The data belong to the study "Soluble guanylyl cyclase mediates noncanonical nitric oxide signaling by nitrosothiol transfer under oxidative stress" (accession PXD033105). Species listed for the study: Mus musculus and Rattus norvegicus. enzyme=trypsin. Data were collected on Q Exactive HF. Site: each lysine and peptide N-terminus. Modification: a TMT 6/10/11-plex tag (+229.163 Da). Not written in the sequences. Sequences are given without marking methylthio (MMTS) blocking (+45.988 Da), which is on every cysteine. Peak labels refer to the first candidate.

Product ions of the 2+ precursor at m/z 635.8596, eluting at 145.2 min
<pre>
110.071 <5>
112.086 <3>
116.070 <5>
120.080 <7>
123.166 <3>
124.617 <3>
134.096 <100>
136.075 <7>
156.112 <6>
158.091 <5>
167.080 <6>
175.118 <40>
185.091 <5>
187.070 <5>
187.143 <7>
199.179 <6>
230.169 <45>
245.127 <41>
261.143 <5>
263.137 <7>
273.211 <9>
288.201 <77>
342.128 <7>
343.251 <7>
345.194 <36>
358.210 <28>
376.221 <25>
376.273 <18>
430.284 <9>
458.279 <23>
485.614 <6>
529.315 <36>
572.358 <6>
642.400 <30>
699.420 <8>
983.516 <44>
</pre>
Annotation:
| m/z | ion |
|---|---|
| 175.118 | y1 |
| 288.201 | y2 |
| 345.194 | b1 |
| 458.279 | b2 |
| 529.315 | b3 |
| 642.400 | b4 |
| 983.516 | b7 |
| 158.091 | y1-NH3 |
| 430.284 | a2 |
| 342.128 | internal PED |
| 112.086 | imm R-NH3 |
| 230.169 | cleaved tag |
Peptide: DLALPEDIR
Chance of being right: 0.99
Mass error: -6.7 ppm
Share of listed intensity explained: 52%
Cleavages seen: 6 of 8
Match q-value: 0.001
From protein: Unconventional myosin-X (Myo10, D3ZJP6)
Residues: 692-700
Species: Rattus norvegicus
Neutral mass: 1269.705 Da